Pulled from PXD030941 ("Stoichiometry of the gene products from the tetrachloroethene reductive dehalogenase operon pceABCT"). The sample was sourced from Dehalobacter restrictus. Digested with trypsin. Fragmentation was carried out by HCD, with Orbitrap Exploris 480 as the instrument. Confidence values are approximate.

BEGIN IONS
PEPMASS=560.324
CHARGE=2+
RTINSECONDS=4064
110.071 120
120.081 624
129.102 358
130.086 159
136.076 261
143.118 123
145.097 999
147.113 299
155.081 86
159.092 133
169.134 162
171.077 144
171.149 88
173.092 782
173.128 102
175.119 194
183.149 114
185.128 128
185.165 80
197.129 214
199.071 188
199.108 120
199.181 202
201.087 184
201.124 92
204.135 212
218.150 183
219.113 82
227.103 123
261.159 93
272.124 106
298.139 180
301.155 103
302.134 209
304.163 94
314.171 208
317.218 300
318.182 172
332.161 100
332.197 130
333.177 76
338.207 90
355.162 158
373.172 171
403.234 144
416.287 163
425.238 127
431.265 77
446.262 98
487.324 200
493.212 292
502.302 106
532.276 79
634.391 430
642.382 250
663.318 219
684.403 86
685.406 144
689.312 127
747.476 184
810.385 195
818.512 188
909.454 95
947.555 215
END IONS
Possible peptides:
1) TAEAIFAVLGK [confident]
Bond coverage: 9 of 10 | From protein: Pyrroline-5-carboxylate reductase (proC, A0A857DK58) | Species: Dehalobacter restrictus
Fragment matches: 147.113 is y1, 204.135 is y2, 317.218 is y3, 416.287 is y4, 487.324 is y5, 634.391 is y6, 747.476 is y7, 818.512 is y8, 947.555 is y9, 173.092 is b2, 302.134 is b3, 373.172 is b4, 129.102 is y1-H2O, 130.086 is y1-NH3, 155.081 is b2-H2O, 355.162 is b4-H2O, 145.097 is a2, 185.128 is int(AI), 201.087 is int(AE), 219.113 is int(FA), 261.159 is int(IF), 272.124 is int(AEA), 314.171 is int(EAI), 318.182 is int(FAV), 332.197 is int(AIF), 403.234 is int(AIFA), 431.265 is int(IFAV), 120.081 is F immonium